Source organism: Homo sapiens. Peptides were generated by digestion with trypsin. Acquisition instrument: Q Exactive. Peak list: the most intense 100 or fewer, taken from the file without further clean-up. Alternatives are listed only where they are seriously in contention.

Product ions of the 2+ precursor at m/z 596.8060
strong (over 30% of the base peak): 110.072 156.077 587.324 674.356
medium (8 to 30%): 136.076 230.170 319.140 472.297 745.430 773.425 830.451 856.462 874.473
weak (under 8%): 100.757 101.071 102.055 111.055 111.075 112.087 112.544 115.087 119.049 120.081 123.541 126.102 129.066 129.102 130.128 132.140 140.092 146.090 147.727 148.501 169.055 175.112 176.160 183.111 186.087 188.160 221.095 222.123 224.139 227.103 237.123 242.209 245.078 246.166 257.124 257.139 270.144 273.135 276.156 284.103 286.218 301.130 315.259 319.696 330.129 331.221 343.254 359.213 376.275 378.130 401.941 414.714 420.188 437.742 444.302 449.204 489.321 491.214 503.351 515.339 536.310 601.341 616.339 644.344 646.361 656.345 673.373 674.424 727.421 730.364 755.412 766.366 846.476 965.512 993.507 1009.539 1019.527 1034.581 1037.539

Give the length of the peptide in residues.
8 amino acid residues.

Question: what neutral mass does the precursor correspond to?
1191.597 Da [(m/z − 1.00728) × 2].

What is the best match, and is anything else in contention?
1. (tmt)-LEDSVTYH (prob. 99%)

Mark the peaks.
102.055 Imm-E; 110.072 Imm-H; 111.075 Imm-H isotope; 130.128 reporter; 136.076 Imm-Y; 156.077 y(1)+; 230.170 tag ion; 245.078 ED internal; 301.130 y(2)-H2O+; 315.259 a(1)+; 319.140 y(2)+; 343.254 b(1)+; 420.188 y(3)+; 444.302 a(2)+; 472.297 b(2)+; 587.324 b(3)+; 646.361 a(4)+; 656.345 b(4)-H2O+; 674.356 b(4)+; 745.430 a(5)+; 755.412 b(5)-H2O+; 773.425 b(5)+; 846.476 a(6)+; 856.462 b(6)-H2O+; 874.473 b(6)+; 1009.539 a(7)+; 1019.527 b(7)-H2O+; 1037.539 b(7)+

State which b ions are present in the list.
b1, b2, b3, b4, b5, b6 and b7.

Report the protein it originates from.
Complement factor B (CFB, P00751), residues 183 to 190.